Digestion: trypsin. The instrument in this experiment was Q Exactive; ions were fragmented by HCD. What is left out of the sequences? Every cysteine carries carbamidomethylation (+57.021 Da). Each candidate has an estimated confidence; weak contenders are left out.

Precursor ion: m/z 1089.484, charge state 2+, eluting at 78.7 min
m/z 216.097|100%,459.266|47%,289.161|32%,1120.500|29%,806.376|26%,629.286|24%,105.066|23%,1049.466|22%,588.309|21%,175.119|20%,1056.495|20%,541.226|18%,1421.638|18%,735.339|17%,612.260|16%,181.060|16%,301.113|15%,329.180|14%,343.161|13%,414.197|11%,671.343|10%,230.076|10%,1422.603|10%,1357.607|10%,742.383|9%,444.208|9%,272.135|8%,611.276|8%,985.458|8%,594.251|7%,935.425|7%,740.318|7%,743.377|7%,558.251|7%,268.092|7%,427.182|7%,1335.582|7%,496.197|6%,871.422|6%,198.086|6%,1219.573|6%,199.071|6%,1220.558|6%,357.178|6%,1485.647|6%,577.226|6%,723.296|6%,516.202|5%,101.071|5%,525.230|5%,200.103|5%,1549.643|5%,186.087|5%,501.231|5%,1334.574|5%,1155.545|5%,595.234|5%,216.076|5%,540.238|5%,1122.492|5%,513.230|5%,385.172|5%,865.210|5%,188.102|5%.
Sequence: SQLDNAQSDVANEAM(+15.99)EGINR
Assignment confidence: 99%
PTMs: oxidation on M15; Calculated monoisotopic mass: 2176.9655 Da; Share of listed intensity explained: 74%; Residues the ladder does not order: S1-Q2, S8-D9, G17-I18
Interpreted peaks: 101.071 -> imm Q; 175.119 -> y1; 186.087 -> int. NA; 188.102 -> a2; 198.086 -> b2-H2O; 199.071 -> b2-NH3; 200.103 -> int. AQ; 216.097 -> b2; 230.076 -> int. DN; 272.135 -> y2-NH3; 289.161 -> y2; 301.113 -> int. DNA; 329.180 -> b3; 343.161 -> int. LDN; 357.178 -> int. QLD; 414.197 -> int. LDNA; 427.182 -> b4-NH3; 444.208 -> b4; 459.266 -> y4; 540.238 -> b5-H2O; 541.226 -> b5-NH3; 558.251 -> b5; 588.309 -> y5; 611.276 -> b6-H2O; 612.260 -> b6-NH3; 629.286 -> b6; 671.343 -> y6-CH4SO; 735.339 -> y6; 740.318 -> b7-NH3; 742.383 -> y7-CH4SO; 806.376 -> y7; 871.422 -> y8-CH4SO; 935.425 -> y8; 1049.466 -> y9; 1120.500 -> y10; 1219.573 -> y11; 1421.638 -> y13